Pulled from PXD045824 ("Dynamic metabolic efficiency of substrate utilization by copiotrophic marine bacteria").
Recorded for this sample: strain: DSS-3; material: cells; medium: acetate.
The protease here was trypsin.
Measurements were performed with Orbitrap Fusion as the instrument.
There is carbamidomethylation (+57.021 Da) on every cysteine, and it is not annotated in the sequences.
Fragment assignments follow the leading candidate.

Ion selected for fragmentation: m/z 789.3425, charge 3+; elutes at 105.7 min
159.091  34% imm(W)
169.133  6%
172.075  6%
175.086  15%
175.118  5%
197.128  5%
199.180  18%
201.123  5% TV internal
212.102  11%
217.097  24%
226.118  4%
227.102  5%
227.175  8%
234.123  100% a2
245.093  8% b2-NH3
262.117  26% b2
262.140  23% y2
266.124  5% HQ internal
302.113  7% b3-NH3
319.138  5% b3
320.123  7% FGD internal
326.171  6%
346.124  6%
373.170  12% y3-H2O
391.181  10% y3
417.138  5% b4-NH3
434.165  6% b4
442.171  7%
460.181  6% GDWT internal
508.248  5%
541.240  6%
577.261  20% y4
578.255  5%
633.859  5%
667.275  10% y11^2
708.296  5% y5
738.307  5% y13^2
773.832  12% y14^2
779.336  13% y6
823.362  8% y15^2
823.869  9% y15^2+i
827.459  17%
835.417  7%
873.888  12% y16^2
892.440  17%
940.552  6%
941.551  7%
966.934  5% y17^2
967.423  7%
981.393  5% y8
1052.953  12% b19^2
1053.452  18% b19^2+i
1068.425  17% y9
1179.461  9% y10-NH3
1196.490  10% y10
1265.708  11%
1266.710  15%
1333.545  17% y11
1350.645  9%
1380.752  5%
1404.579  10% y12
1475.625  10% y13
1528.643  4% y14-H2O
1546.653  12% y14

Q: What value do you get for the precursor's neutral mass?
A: The value is 2365.006 Da, the product of (m/z − 1.00728) and 3.

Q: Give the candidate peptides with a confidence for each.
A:
* NFGDWTVAAAHQSSDAMWEDK: 99%

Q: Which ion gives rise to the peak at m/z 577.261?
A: m/z 577.261 is identified as y4, representing the last 4 residues (WEDK), charge 1+.